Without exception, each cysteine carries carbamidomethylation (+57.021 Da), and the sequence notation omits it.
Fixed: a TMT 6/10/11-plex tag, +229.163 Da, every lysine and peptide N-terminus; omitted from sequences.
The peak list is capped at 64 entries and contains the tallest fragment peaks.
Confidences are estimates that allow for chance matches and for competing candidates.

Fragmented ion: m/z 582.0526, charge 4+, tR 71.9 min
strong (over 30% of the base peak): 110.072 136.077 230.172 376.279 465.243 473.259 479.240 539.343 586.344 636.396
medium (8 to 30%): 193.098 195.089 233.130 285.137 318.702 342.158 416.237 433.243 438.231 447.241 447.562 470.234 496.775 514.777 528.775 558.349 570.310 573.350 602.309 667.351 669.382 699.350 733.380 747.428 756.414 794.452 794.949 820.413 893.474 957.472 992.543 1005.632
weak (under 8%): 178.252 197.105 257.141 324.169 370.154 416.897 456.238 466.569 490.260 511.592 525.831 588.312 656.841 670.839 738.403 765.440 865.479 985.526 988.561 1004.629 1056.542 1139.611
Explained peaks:
| m/z | ion |
|---|---|
| 110.072 | Imm-H |
| 136.077 | Imm-Y |
| 195.089 | HG internal |
| 230.172 | cleaved tag |
| 257.141 | FH-CO internal |
| 285.137 | FH internal |
| 318.702 | y3++ |
| 324.169 | SHV internal |
| 342.158 | FHG internal |
| 376.279 | y1+ |
| 416.237 | b2+ |
| 447.562 | b10+++ |
| 456.238 | y5-NH3++ |
| 466.569 | b11+++ |
| 470.234 | b7-H2O++ |
| 473.259 | b3+ |
| 479.240 | b7++ |
| 528.775 | b8++ |
| 539.343 | y2+ |
| 558.349 | a4+ |
| 586.344 | b4+ |
| 602.309 | b9++ |
| 636.396 | y3+ |
| 669.382 | b5-CH4SO+ |
| 670.839 | b10++ |
| 699.350 | b11++ |
| 733.380 | b5+ |
| 747.428 | y4-H2O+ |
| 756.414 | b6-CH4SO+ |
| 765.440 | y4+ |
| 820.413 | b6+ |
| 893.474 | b7-CH4SO+ |
| 957.472 | b7+ |
| 985.526 | y6+ |
| 992.543 | b8-CH4SO+ |
| 1056.542 | b8+ |
| 1139.611 | b9-CH4SO+ |
Possible identities: {"GEGIM[+15.9949]SHVFHGYEPYK": "very strong, 99%"}
Monoisotopic mass: 2324.1665 Da; Error: +6.3 ppm; Bond coverage: 14 of 15; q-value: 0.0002; From protein: Large ribosomal subunit assembly factor BipA (bipA, B8FWE0); Location: 462-477

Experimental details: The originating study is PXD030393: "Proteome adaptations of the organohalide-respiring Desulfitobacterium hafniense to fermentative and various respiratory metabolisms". Biological source: Desulfitobacterium hafniense DCB-2. The digest was prepared with trypsin. Fragmentation was carried out by HCD, with Orbitrap Fusion Lumos as the instrument.